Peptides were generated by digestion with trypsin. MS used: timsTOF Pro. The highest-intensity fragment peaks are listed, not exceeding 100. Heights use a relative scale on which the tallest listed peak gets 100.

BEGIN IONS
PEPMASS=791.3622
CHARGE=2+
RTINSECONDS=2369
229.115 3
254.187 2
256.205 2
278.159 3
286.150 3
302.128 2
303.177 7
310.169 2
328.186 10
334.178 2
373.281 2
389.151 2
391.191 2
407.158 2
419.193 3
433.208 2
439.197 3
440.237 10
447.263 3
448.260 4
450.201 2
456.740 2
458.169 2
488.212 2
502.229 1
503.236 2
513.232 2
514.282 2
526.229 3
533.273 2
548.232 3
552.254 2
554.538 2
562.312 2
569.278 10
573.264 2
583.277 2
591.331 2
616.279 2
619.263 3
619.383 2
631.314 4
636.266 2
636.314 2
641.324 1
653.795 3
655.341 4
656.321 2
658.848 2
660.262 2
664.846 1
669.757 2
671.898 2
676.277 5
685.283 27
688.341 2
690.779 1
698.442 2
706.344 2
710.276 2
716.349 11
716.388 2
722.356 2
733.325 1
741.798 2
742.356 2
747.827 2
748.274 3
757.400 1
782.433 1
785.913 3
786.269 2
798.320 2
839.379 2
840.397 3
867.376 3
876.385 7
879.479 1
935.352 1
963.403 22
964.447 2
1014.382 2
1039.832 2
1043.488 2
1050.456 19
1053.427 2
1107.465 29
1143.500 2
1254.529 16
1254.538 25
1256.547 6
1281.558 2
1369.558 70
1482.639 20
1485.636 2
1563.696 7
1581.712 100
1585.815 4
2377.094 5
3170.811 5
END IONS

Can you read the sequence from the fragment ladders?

For precursor m/z 791.3622 and charge 2+: neutral mass 1580.710 Da.

Here is the y series, read from the C-terminus and starting from water plus a proton (19.018):
y2 303.177: +284.159 = possibly Q + R
y3 440.237: +137.060 = H
y4 569.278: +129.041 = E
y5 716.349: +147.071 = F
y6 876.385: +160.036 = C(+57.02)
y7 963.403: +87.018 = S
y9 1107.465: +144.062 = possibly G + S
y10 1254.529: +147.064 = F
y11 1369.558: +115.029 = D
y12 1482.639: +113.081 = L/I
Whole peptide (MH+) minus the last y ion: 99.08 = V

b ions in order from the N-terminus, measured from a proton (1.007):
b? 328.186: +327.179 = an unresolved gap
b? 706.344: +378.158 = an unresolved gap

From these steps alone: VLDF<gap 144.062>SC[+57.0215]FEH<gap 284.159>. L = Leu or Ile.

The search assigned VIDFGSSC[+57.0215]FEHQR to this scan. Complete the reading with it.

144.062 = GS (calculated 144.053)
284.159 = QR (calculated 284.160)
Peptide mass: 1580.704 Da (calculated).

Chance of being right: 99%
Matched peaks: 303.177 -> y2, 440.237 -> y3, 569.278 -> y4, 716.349 -> y5, 876.385 -> y6, 963.403 -> y7, 1107.465 -> y9, 1254.529 -> y10, 1369.558 -> y11, 685.283 -> y11^2, 1482.639 -> y12, 328.186 -> b3, 706.344 -> b7, 286.150 -> y2-NH3, 552.254 -> y4-NH3, 619.263 -> y10-NH3^2, 676.277 -> y11-H2O^2, 1581.712 -> precursor, 407.158 -> internal DFGS, 433.208 -> internal IDFG